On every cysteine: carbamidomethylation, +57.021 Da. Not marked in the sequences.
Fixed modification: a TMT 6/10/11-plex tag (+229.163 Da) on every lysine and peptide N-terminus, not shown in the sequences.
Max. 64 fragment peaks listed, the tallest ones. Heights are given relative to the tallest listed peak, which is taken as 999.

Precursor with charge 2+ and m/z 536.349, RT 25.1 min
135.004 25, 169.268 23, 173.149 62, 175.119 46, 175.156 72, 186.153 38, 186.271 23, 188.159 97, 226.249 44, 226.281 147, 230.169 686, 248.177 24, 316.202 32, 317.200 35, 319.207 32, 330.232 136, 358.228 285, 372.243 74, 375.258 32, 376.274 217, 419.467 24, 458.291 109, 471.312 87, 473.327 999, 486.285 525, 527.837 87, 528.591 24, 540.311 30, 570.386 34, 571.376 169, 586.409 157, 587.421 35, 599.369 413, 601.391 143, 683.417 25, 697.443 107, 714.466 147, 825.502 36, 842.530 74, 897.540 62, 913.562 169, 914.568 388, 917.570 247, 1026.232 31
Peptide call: GAAGLPK [0.90]
PTMs: only the fixed ones
Monoisotopic mass: 1070.6854 Da
Bond coverage: 4 of 6
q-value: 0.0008
From protein: Homeobox protein unc-4 homolog (UNCX, A6NJT0)
Location: 322-328
Explained peaks: 230.169 -> intact tag | 330.232 -> a2 | 358.228 -> b2 | 376.274 -> y1 | 458.291 -> a4 | 473.327 -> y2 | 486.285 -> b4 | 527.837 -> p-NH3^2 | 571.376 -> a5 | 586.409 -> y3 | 599.369 -> b5 | 697.443 -> y5-NH3 | 714.466 -> y5

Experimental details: Source species: Homo sapiens. Conditions of this sample: strain: SaOS-2; material: osteosarcoma cells; tmt mix: MST4 overexpression and empty vector control, three replicates each. Digestion enzyme: trypsin. Acquired on Orbitrap Fusion with HCD.